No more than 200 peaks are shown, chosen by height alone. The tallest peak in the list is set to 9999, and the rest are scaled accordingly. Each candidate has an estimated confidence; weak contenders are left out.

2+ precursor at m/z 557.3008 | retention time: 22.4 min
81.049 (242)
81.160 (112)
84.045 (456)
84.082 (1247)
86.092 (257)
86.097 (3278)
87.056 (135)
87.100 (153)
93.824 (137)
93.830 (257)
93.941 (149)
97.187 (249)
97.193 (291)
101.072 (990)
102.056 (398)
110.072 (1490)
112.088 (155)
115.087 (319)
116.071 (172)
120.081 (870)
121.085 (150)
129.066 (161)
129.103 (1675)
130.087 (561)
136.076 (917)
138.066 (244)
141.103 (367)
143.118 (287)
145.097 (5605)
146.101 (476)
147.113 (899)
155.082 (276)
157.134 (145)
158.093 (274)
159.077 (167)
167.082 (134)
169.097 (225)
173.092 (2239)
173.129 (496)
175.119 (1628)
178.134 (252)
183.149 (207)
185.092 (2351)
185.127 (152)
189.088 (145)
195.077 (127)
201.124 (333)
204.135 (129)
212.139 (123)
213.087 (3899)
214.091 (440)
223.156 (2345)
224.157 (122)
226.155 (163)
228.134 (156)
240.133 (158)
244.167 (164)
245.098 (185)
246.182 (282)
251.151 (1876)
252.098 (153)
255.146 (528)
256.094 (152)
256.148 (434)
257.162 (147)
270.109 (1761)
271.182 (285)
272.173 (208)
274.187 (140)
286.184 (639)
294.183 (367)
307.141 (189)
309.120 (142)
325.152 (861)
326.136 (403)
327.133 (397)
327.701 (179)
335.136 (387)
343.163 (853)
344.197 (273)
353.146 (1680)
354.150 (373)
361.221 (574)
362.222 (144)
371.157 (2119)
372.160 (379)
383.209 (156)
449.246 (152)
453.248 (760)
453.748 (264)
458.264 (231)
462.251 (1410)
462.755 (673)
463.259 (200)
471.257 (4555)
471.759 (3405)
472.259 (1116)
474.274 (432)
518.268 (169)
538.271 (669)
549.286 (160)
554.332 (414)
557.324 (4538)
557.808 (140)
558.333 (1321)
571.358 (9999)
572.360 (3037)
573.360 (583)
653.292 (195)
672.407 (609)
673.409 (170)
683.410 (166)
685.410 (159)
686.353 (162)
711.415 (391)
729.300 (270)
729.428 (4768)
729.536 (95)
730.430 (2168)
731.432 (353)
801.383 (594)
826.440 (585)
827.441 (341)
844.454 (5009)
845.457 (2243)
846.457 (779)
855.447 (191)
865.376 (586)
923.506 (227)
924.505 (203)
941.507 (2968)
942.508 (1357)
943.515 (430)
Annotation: {"175.119": "y1", "274.187": "y2", "361.221": "y3", "571.358": "y5", "286.184": "y5²⁺", "672.407": "y6", "729.428": "y7", "844.454": "y8", "941.507": "y9", "471.257": "y9²⁺", "173.092": "b2", "158.093": "y1-NH3", "257.162": "y2-NH3", "344.197": "y3-NH3", "554.332": "y5-NH3", "327.701": "y6-H2O²⁺", "711.415": "y7-H2O", "826.440": "y8-H2O", "462.251": "y9-H2O²⁺", "155.082": "b2-H2O", "145.097": "a2", "141.103": "int. AP-CO", "159.077": "int. GT", "169.097": "int. AP", "173.129": "int. IS-CO", "185.092": "int. PD-CO", "201.124": "int. IS", "213.087": "int. PD", "270.109": "int. PDG", "371.157": "int. PDGT", "86.097": "L/I immonium", "112.088": "R-NH3 immonium", "87.100": "L/I immonium isotope", "146.101": "a2 isotope", "214.091": "int. PD isotope", "362.222": "y3 isotope", "372.160": "int. PDGT isotope", "462.755": "y9-H2O²⁺ isotope", "463.259": "y9-H2O²⁺ 2nd isotope", "471.759": "y9²⁺ isotope", "472.259": "y9²⁺ 2nd isotope", "572.360": "y5 isotope", "573.360": "y5 2nd isotope", "673.409": "y6 isotope", "730.430": "y7 isotope", "731.432": "y7 2nd isotope", "827.441": "y8-H2O isotope", "845.457": "y8 isotope", "846.457": "y8 2nd isotope", "942.508": "y9 isotope", "943.515": "y9 2nd isotope"}
Best hit: TAPDGTPISVR
Estimated confidence: almost certain
Modified residues: none
Molecular formula: C47H80N14O17
Calculated mass: 1112.5826 Da
Precursor error: +4.0 ppm
Intensity explained: 66%
Backbone bonds with an ion: 8 of 10
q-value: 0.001
Source protein: Endocuticle structural glycoprotein Abd-8 (Abd-8, A0A222NT99)
Neutral mass: 1112.587 Da
Peptide ends: one end was not made by the enzyme
Order not shown by the fragments: T1-A2, P7-I8

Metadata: Sample details: material: dried whole insect powder. Proteolysis: trypsin. The mass spectrometer used for acquisition was Q Exactive HF.